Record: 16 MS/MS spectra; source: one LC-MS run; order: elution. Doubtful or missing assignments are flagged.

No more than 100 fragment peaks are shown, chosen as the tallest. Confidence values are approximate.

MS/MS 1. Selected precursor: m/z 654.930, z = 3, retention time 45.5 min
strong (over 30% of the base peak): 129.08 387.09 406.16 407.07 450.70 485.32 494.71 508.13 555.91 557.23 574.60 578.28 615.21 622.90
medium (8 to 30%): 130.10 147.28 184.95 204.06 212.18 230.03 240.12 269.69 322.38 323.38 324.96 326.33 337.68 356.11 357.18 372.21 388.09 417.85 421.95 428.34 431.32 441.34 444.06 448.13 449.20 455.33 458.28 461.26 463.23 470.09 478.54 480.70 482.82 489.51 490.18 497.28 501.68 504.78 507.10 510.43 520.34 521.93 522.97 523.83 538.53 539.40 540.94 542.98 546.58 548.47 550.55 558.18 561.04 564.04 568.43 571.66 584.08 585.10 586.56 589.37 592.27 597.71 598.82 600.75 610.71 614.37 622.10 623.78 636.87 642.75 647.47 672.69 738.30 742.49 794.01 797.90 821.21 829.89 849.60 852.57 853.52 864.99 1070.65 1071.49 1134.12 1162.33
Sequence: KT[Phospho]PTQEEGC[Carbamidomethyl]NC[Carbamidomethyl]ATDSGK (0.70) or KTPT[Phospho]QEEGC[Carbamidomethyl]NC[Carbamidomethyl]ATDSGK (0.30)
Localization is not certain.
Fragment matches (top candidate): 129.08 -> y1-H2O, 204.06 -> y2, 269.69 -> b5-H3PO4++, 406.16 -> y4, 407.07 -> b3, 490.18 -> b4-H2O or y5-NH3, 508.13 -> b4, 555.91 -> b9++, 578.28 -> y6, 738.30 -> y7

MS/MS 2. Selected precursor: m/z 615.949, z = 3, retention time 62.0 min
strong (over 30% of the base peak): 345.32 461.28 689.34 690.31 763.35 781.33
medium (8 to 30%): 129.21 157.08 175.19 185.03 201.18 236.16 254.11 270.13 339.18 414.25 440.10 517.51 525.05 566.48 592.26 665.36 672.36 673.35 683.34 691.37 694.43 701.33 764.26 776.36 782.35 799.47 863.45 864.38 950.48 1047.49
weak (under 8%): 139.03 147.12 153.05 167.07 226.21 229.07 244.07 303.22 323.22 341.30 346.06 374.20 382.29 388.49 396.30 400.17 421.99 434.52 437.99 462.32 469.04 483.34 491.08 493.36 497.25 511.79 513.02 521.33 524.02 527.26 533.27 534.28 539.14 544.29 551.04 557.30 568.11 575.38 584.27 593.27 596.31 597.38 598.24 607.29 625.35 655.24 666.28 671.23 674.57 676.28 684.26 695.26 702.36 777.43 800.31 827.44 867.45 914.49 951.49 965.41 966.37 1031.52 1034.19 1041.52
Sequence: RLS[Phospho]TSSSPSSSPMSAQR (0.70) or RLST[Phospho]SSSPSSSPMSAQR (0.15) or RLSTS[Phospho]SSPSSSPMSAQR (0.10)
Localization is not certain.
Fragment matches (top candidate): 129.21 -> a1, 157.08 -> y1-H2O, 175.19 -> y1, 303.22 -> y2, 339.18 -> b3-H3PO4, 345.32 -> y6++, 374.20 -> y3, 461.28 -> y4, 462.32 -> y4 13C, 592.26 -> y5, 593.27 -> y5 13C, 607.29 -> b5-H2O, 625.35 -> b5, 672.36 -> y6-NH3, 689.34 -> y6, 690.31 -> y6 13C, 701.33 -> b7-H3PO4, 702.36 -> b7-H3PO4 13C, 763.35 -> b15-H2O++, 776.36 -> y7, 777.43 -> y7 13C, 781.33 -> b7-H2O, 799.47 -> b7, 800.31 -> b7 13C, 863.45 -> y8, 864.38 -> y8 13C, 950.48 -> y9, 951.49 -> y9 13C, 965.41 -> b9-H2O, 966.37 -> b9-H2O 13C, 1047.49 -> y10

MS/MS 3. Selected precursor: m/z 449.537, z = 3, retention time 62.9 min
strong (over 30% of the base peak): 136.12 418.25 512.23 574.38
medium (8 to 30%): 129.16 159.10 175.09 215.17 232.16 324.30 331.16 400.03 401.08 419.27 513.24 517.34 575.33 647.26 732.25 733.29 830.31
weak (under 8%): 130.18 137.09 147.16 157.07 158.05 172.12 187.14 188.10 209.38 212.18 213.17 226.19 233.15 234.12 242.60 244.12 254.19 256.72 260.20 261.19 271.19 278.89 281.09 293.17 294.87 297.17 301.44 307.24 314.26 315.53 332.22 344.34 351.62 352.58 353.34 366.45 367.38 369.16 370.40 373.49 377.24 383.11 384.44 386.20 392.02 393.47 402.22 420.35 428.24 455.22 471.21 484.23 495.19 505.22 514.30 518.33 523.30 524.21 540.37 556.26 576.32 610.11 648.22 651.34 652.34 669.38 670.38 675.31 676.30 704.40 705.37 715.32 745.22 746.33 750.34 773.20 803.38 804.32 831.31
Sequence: NRDS[Phospho]GYGVSVGR (0.99)
Fragment matches: 136.12 -> Imm-Y, 175.09 -> y1, 215.17 -> y2-NH3, 232.16 -> y2, 271.19 -> b2, 331.16 -> y3, 386.20 -> b3, 418.25 -> y4, 419.27 -> y4 13C, 455.22 -> b4-H3PO4, 512.23 -> b5-H3PO4, 513.24 -> b5-H3PO4 13C, 517.34 -> y5, 518.33 -> y5 13C, 574.38 -> y6, 575.33 -> y6 13C, 610.11 -> b5, 675.31 -> b6-H3PO4, 676.30 -> b6-H3PO4 13C, 732.25 -> b7-H3PO4, 733.29 -> b7-H3PO4 13C, 773.20 -> b6, 830.31 -> b7

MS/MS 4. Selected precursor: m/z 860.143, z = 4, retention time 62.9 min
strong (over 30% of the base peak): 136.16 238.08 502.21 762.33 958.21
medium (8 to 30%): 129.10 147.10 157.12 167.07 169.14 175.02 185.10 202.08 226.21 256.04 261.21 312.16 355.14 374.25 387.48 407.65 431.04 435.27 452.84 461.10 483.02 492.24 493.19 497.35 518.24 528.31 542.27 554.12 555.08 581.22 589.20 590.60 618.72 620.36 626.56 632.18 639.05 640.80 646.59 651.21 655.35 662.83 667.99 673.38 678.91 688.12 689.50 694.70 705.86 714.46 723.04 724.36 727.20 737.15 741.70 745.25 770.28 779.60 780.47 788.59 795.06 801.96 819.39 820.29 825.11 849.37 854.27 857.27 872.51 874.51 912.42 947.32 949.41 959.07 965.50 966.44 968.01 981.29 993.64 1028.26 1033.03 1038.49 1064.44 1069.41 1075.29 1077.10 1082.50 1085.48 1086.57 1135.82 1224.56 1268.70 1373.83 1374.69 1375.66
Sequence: KSSETS[Phospho]PDSTPAPSAPASTNAPTNNKETSPEEK (0.45) or KSS[Phospho]ETSPDSTPAPSAPASTNAPTNNKETSPEEK (0.15) or KS[Phospho]SETSPDSTPAPSAPASTNAPTNNKETSPEEK (0.15) or KSSET[Phospho]SPDSTPAPSAPASTNAPTNNKETSPEEK (0.10)
Localization is not certain.
Fragment matches (top candidate): 129.10 -> y1-H2O, 147.10 -> y1, 502.21 -> y4, 589.20 -> y5, 762.33 -> b15++ or b16-H3PO4++, 819.39 -> y7, 912.42 -> b8, 947.32 -> y8, 958.21 -> y18++, 993.64 -> y19++, 1085.48 -> y21++, 1373.83 -> y12

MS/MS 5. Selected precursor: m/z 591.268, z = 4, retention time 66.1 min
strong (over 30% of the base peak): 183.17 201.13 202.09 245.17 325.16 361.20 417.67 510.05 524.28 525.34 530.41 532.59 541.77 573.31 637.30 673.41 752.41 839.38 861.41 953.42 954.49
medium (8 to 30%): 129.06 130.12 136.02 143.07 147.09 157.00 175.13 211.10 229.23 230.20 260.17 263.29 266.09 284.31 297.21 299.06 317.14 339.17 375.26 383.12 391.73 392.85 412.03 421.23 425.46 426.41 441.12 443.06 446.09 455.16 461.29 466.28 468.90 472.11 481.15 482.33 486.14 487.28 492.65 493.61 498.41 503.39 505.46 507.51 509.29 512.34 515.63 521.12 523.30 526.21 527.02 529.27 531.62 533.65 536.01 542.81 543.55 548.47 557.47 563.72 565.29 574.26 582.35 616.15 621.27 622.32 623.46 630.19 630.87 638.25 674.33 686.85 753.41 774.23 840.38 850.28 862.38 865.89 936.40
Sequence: KRSS[Phospho]T[Phospho]PQISNIESTGSGGMHK (0.30) or KRSST[Phospho]PQIS[Phospho]NIESTGSGGMHK (0.25) or KRS[Phospho]ST[Phospho]PQISNIESTGSGGMHK (0.20) or KRSS[Phospho]TPQIS[Phospho]NIESTGSGGMHK (0.05)
Localization is not certain.
Fragment matches (top candidate): 147.09 -> y1, 284.31 -> y2, 472.11 -> y4, 524.28 -> b9-H3PO4++, 529.27 -> y5, 573.31 -> b9++, 616.15 -> y6, 622.32 -> b5-H3PO4, 673.41 -> y7, 674.33 -> y7 13C, 686.85 -> b11++, 774.23 -> y8, 861.41 -> y9, 862.38 -> y9 13C

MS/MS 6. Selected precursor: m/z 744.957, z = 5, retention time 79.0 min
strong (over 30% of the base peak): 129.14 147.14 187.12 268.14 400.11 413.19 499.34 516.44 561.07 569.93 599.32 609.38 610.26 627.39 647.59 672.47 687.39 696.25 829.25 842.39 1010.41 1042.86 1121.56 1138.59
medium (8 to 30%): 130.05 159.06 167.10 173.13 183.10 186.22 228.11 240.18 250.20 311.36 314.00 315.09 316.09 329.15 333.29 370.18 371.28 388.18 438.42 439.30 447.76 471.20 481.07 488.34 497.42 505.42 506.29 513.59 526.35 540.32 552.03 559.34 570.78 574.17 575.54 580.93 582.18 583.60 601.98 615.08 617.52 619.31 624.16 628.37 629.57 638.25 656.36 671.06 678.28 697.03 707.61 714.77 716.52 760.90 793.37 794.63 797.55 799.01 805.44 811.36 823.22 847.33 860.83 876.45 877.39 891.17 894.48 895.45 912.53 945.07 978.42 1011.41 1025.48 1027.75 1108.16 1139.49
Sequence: KVAAEQPSTLNAESIKGEDSGSADVQS[Phospho]VQDHESVK (0.50) or KVAAEQPSTLNAESIKGEDS[Phospho]GSADVQSVQDHESVK (0.30) or KVAAEQPSTLNAESIKGEDSGS[Phospho]ADVQSVQDHESVK (0.10) or KVAAEQPSTLNAES[Phospho]IKGEDSGSADVQSVQDHESVK (0.05)
Localization is not certain.
Fragment matches (top candidate): 129.14 -> y1-H2O, 147.14 -> y1, 228.11 -> b2 or y2-H2O, 250.20 -> b5++, 333.29 -> y3, 370.18 -> b4, 499.34 -> b5, 599.32 -> y5, 609.38 -> b6-H2O, 627.39 -> b6, 628.37 -> b6 13C, 811.36 -> b8, 829.25 -> b25+++, 842.39 -> y7, 894.48 -> b9-H2O, 895.45 -> b9-NH3, 912.53 -> b9, 1010.41 -> y9-H3PO4, 1011.41 -> y9-H3PO4 13C, 1138.59 -> y10-H3PO4, 1139.49 -> y10-H3PO4 13C

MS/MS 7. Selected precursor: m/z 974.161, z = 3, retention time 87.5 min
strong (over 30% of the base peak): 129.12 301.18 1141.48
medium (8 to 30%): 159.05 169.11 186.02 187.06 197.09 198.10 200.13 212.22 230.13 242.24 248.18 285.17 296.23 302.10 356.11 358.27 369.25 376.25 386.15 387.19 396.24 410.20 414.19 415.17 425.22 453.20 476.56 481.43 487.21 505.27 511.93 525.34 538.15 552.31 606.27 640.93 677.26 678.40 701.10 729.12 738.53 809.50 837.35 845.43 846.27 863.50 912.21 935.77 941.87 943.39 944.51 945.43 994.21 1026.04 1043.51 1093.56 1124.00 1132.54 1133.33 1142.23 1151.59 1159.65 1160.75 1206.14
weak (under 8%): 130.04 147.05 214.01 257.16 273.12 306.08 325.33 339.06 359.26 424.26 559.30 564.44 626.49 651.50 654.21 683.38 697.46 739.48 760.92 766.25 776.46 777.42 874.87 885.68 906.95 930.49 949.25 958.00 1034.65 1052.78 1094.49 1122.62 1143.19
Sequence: DANIKPVVNAAVNDNQSKVS[Phospho]VATEQTK (0.80) or DANIKPVVNAAVNDNQS[Phospho]KVSVATEQTK (0.15)
Localization is not certain.
Fragment matches (top candidate): 129.12 -> y1-H2O, 147.05 -> y1, 159.05 -> a2, 187.06 -> b2, 230.13 -> y2-H2O, 248.18 -> y2, 273.12 -> a3, 301.18 -> b3, 376.25 -> y3, 386.15 -> a4, 414.19 -> b4, 415.17 -> b4 13C, 476.56 -> b9++, 487.21 -> y4-H2O, 505.27 -> y4, 511.93 -> b10++, 606.27 -> y5, 677.26 -> y6, 678.40 -> y6 13C, 738.53 -> b7, 739.48 -> b7 13C, 776.46 -> y7, 809.50 -> a8, 845.43 -> y8-H3PO4, 846.27 -> y8-H3PO4 13C, 943.39 -> y8, 944.51 -> y9-H3PO4, 1093.56 -> b11, 1094.49 -> b11 13C, 1122.62 -> b21++, 1141.48 -> y21++, 1159.65 -> y11-H3PO4 or b23-H3PO4++

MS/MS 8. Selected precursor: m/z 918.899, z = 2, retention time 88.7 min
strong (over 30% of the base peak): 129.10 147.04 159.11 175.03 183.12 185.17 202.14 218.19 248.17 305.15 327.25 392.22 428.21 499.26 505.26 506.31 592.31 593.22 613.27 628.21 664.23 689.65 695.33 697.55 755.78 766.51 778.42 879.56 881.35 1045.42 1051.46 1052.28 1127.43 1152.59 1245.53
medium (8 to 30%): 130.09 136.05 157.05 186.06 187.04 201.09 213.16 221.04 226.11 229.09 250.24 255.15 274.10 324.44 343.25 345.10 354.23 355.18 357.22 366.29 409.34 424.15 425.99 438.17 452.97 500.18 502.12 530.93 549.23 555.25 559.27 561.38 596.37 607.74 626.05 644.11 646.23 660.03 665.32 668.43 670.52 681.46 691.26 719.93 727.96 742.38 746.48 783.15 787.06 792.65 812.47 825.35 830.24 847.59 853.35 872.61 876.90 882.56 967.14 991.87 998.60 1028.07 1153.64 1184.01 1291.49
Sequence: S[Phospho]DIDSSTGDTSVSISGTK (0.50) or SDIDS[Phospho]STGDTSVSISGTK (0.40) or SDIDSS[Phospho]TGDTSVSISGTK (0.10)
Localization is not certain.
Fragment matches (top candidate): 129.10 -> y1-H2O, 147.04 -> y1, 185.17 -> b2-H3PO4, 248.17 -> y2, 305.15 -> y3, 392.22 -> y4, 505.26 -> y5, 592.31 -> y6, 593.22 -> y6 13C, 691.26 -> y7, 778.42 -> y8, 825.35 -> b8-H2O, 879.56 -> y9, 1051.46 -> y11, 1052.28 -> y11 13C, 1152.59 -> y12, 1153.64 -> y12 13C, 1245.53 -> b12

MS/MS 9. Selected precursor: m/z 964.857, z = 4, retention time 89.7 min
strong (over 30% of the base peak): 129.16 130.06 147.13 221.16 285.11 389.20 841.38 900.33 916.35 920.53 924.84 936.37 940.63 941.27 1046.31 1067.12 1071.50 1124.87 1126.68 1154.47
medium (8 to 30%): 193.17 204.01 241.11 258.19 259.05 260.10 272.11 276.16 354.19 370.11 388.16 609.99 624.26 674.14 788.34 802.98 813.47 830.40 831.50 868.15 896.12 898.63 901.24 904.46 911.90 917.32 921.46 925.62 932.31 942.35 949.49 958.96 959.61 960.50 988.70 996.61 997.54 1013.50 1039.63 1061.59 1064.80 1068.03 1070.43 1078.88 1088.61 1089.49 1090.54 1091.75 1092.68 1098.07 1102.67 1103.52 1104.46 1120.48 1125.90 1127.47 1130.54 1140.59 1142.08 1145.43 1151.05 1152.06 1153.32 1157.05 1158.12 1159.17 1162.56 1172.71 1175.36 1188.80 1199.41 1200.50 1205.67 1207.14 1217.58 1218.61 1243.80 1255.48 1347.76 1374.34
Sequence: HM[Oxidation]S[Phospho]GDEDES[Phospho]GDDREEEEEEEEEEEGRLDLEK (0.98)
Fragment matches: 129.16 -> y1-H2O, 147.13 -> y1, 258.19 -> y2-H2O, 276.16 -> y2, 285.11 -> b2, 354.19 -> b3-H3PO4, 389.20 -> y3, 624.26 -> b5, 802.98 -> y13++ or y19+++, 813.47 -> y7-NH3, 830.40 -> y7, 841.38 -> y20+++, 868.15 -> b7, 932.31 -> y15++, 940.63 -> precursor-H3PO4++++, 959.61 -> y8, 960.50 -> precursor-H2O++++, 996.61 -> y16++, 1013.50 -> b17-H3PO4++, 1088.61 -> y9, 1126.68 -> b18++, 1207.14 -> b20-H3PO4++, 1217.58 -> y10, 1218.61 -> y10 13C

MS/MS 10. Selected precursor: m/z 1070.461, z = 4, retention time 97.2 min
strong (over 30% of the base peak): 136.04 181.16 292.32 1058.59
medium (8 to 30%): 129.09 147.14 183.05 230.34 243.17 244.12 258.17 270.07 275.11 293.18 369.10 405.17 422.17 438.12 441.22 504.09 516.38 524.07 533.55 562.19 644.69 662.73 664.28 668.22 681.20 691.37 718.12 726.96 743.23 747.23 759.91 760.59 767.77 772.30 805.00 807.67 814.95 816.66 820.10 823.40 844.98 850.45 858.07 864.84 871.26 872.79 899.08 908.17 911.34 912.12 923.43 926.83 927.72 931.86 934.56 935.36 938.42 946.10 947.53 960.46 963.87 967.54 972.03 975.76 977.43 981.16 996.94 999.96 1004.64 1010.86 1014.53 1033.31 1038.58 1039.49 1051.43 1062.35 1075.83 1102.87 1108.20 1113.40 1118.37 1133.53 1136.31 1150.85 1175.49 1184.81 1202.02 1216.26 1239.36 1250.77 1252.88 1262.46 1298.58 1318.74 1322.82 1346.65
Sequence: YQLQPDDS[Phospho]HYDEEREAS[Phospho]KLDPTSYEAYQQQTQQK (0.20) or YQLQPDDSHY[Phospho]DEEREAS[Phospho]KLDPTSYEAYQQQTQQK (0.15) or YQLQPDDSHY[Phospho]DEEREASKLDPTS[Phospho]YEAYQQQTQQK (0.10) or YQLQPDDS[Phospho]HYDEEREASKLDPTS[Phospho]YEAYQQQTQQK (0.05)
Localization is not certain.
Fragment matches (top candidate): 136.04 -> Imm-Y, 147.14 -> y1, 275.11 -> y2, 292.32 -> b2, 405.17 -> b3, 504.09 -> y4, 664.28 -> b10++, 1051.43 -> y8

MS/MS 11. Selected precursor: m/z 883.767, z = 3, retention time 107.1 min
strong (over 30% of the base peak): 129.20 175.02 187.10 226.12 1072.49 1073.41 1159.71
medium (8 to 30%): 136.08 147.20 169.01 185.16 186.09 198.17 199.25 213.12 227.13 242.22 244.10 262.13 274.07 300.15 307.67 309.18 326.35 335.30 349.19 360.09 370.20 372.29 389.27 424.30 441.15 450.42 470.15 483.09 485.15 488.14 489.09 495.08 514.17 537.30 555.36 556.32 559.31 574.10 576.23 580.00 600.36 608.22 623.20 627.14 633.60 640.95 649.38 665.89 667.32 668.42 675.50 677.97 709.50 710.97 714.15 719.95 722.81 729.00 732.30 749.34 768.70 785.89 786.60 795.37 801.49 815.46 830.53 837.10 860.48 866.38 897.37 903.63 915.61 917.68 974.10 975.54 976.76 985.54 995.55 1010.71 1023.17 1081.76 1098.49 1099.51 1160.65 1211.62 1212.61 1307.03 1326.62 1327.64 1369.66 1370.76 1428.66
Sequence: VSGEDVIIGKTT[Phospho]PISPDEEELGQR (0.70) or VSGEDVIIGKT[Phospho]TPISPDEEELGQR (0.10) or VSGEDVIIGKTTPIS[Phospho]PDEEELGQR (0.05)
Localization is not certain.
Fragment matches (top candidate): 169.01 -> b2-H2O, 175.02 -> y1, 187.10 -> b2, 226.12 -> b3-H2O, 244.10 -> b3, 360.09 -> y3, 470.15 -> b5-H2O, 488.14 -> b5, 640.95 -> b12++, 795.37 -> b8-H2O, 860.48 -> y7, 1072.49 -> y9, 1081.76 -> y19++, 1159.71 -> y10, 1160.65 -> y10 13C, 1369.66 -> y12, 1370.76 -> y12 13C

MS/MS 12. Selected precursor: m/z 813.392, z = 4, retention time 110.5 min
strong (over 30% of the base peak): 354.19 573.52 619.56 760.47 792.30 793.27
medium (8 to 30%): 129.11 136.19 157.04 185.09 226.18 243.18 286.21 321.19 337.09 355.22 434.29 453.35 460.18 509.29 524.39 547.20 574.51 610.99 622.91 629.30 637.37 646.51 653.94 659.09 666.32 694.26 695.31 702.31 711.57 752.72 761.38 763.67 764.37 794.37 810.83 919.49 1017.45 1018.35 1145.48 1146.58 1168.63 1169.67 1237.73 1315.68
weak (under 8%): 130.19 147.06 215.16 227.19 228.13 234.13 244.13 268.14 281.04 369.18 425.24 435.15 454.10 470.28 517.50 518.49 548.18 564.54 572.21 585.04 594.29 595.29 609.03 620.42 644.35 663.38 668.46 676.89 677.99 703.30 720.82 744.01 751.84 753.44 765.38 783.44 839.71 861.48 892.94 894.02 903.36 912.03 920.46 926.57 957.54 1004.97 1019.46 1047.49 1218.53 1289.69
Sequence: RSS[Phospho]FAYPQQVAITTTPSS[Phospho]PNSSHVLLSSK (0.70) or RS[Phospho]SFAYPQQVAITTTPSS[Phospho]PNSSHVLLSSK (0.25)
Localization is not certain.
Fragment matches (top candidate): 129.11 -> a1 or y1-H2O, 136.19 -> Imm-Y, 147.06 -> y1, 157.04 -> b3-H3PO4++, 226.18 -> b2-H2O, 234.13 -> y2, 321.19 -> y3, 434.29 -> y4, 460.18 -> b8-H3PO4++ or b4-H3PO4, 509.29 -> b8++, 524.39 -> b9-H3PO4++, 573.52 -> b9++, 619.56 -> y12-H3PO4++, 622.91 -> b10++, 629.30 -> b5, 646.51 -> y6, 666.32 -> b12-H3PO4++, 668.46 -> y12++, 694.26 -> b6-H3PO4, 695.31 -> b6-H3PO4 13C, 711.57 -> y14-H3PO4++, 760.47 -> y14++, 764.37 -> a6, 783.44 -> y7, 792.30 -> b6, 793.27 -> b6 13C, 810.83 -> y15++, 912.03 -> y17++, 919.49 -> b8-H3PO4 or y18-H3PO4++, 957.54 -> y9, 1017.45 -> b8, 1018.35 -> b8 13C, 1047.49 -> b9-H3PO4, 1145.48 -> b9, 1168.63 -> y11, 1169.67 -> y11 13C, 1237.73 -> y12-H3PO4, 1315.68 -> b11

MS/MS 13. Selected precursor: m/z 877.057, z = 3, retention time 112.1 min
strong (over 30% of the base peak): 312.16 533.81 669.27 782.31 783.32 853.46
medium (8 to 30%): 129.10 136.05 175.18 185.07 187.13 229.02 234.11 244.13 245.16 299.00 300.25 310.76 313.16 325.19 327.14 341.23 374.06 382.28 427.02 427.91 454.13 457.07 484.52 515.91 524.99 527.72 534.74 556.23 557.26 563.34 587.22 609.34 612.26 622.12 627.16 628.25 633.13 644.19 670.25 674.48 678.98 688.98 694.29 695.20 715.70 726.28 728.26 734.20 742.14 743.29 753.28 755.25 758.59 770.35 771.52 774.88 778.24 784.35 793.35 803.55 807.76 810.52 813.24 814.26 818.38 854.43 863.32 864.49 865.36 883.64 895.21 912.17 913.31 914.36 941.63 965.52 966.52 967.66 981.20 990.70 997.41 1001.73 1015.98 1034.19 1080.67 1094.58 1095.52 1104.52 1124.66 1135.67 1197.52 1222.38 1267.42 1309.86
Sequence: SRS[Phospho]TDDAVS[Phospho]LQDNNLALLEDHR (0.85) or S[Phospho]RSTDDAVS[Phospho]LQDNNLALLEDHR (0.05) or SRST[Phospho]DDAVS[Phospho]LQDNNLALLEDHR (0.05)
Localization is not certain.
Fragment matches (top candidate): 175.18 -> y1, 244.13 -> b2, 312.16 -> y2, 556.23 -> y4, 627.16 -> b5, 669.27 -> y5, 670.25 -> y5 13C, 726.28 -> b13-H3PO4++, 742.14 -> b6, 782.31 -> y6, 810.52 -> y14-H3PO4++, 813.24 -> b7, 853.46 -> y7, 854.43 -> y7 13C, 966.52 -> y8, 1080.67 -> y9

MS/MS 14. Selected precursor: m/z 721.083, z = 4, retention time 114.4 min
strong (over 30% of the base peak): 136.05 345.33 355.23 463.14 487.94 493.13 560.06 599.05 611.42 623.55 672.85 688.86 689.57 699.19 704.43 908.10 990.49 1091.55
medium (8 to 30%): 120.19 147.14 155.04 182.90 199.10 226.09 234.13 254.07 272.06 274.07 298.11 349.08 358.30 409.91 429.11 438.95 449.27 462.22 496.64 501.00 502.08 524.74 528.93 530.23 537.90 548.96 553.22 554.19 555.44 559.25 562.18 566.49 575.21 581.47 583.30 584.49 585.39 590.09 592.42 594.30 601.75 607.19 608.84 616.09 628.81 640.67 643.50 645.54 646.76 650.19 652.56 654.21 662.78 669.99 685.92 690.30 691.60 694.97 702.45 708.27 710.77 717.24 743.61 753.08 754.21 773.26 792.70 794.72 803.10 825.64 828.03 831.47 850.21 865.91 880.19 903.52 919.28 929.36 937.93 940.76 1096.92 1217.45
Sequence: RNS[Phospho]S[Phospho]VGKIDLGDTVPGFAAM[Oxidation]PESAASK (0.75) or RNSS[Phospho]VGKIDLGDT[Phospho]VPGFAAM[Oxidation]PESAASK (0.15) or RNS[Phospho]SVGKIDLGDT[Phospho]VPGFAAM[Oxidation]PESAASK (0.05)
Localization is not certain.
Fragment matches (top candidate): 120.19 -> Imm-F, 136.05 -> b2++, 147.14 -> y1, 234.13 -> y2, 254.07 -> b2-NH3 or b4-H3PO4++, 345.33 -> y7++, 463.14 -> y5, 559.25 -> b9++, 592.42 -> y6, 616.09 -> b10++, 640.67 -> y13++, 689.57 -> y7, 699.19 -> b20-H3PO4+++, 704.43 -> b5, 940.76 -> y19++

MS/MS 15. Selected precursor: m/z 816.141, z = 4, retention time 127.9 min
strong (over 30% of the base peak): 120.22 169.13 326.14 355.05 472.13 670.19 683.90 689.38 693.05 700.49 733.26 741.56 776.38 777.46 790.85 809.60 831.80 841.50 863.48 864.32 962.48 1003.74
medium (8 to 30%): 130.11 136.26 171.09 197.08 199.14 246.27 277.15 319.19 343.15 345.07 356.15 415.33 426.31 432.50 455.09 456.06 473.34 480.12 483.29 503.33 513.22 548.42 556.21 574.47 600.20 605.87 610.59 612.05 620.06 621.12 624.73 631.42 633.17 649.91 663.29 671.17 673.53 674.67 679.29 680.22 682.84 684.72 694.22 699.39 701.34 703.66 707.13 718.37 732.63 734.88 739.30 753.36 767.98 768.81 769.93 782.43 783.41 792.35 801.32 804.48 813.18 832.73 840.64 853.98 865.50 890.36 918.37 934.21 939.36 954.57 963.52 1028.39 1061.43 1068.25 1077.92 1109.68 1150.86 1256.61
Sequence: HS[Phospho]QSRAFLSEDGSPTPVEFFVSSDAASVVK (0.30) or HSQS[Phospho]RAFLSEDGSPTPVEFFVSSDAASVVK (0.25) or HSQSRAFLS[Phospho]EDGSPTPVEFFVSSDAASVVK (0.25) or HSQSRAFLSEDGS[Phospho]PTPVEFFVSSDAASVVK (0.15)
Localization is not certain.
Fragment matches (top candidate): 120.22 -> Imm-F, 130.11 -> y1-NH3, 246.27 -> y2, 277.15 -> a2, 345.07 -> y3 or y7++, 432.50 -> y9++ or y4, 503.33 -> y5, 574.47 -> y6, 670.19 -> b11++, 689.38 -> y7, 693.05 -> b13-H3PO4++, 741.56 -> b14-H3PO4++, 776.38 -> y8, 831.80 -> b15-H2O++, 840.64 -> b16-H3PO4++ or b15++, 863.48 -> y9, 864.32 -> y9 13C, 890.36 -> y17++ or b17-H3PO4++, 934.21 -> y18++, 954.57 -> b18-H3PO4++, 962.48 -> y10, 963.52 -> y10 13C, 1003.74 -> b18++, 1109.68 -> y11, 1256.61 -> y12

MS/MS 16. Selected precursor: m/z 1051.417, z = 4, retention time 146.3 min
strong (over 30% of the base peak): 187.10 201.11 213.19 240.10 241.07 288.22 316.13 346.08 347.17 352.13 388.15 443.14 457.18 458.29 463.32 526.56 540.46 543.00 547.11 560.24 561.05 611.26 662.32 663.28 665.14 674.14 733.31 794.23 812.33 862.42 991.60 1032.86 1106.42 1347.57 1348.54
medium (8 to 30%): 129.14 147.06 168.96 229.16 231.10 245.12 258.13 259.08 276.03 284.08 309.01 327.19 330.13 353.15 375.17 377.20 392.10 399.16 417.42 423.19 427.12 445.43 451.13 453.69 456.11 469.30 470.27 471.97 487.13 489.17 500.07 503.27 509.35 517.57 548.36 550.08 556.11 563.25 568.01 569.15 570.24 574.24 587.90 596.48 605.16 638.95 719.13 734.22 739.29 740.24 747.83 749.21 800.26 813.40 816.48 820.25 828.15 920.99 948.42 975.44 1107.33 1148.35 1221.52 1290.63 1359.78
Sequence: ADEFDSFPAASAAAAEEEEDDDVDLFGS[Phospho]DDEEADAEAEK (0.98)
Fragment matches: 129.14 -> y1-H2O, 147.06 -> y1, 187.10 -> b2, 258.13 -> y2-H2O, 276.03 -> y2, 288.22 -> a3, 316.13 -> b3, 330.13 -> y3-NH3, 347.17 -> y3, 463.32 -> b4, 560.24 -> b5-H2O, 611.26 -> y11++, 662.32 -> y6, 665.14 -> b6, 733.31 -> y7, 734.22 -> y7 13C, 747.83 -> y14-H3PO4++, 812.33 -> b7, 813.40 -> b7 13C, 862.42 -> y8, 991.60 -> y9, 1106.42 -> y10, 1107.33 -> y10 13C, 1221.52 -> y11, 1347.57 -> y13-H3PO4, 1348.54 -> y13-H3PO4 13C

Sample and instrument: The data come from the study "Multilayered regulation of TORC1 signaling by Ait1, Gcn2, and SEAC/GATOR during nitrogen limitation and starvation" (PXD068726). Sample from Saccharomyces cerevisiae. The digestion used trypsin. MS used: Orbitrap Fusion Lumos. Expect fragment mass errors of up to 0.5 m/z.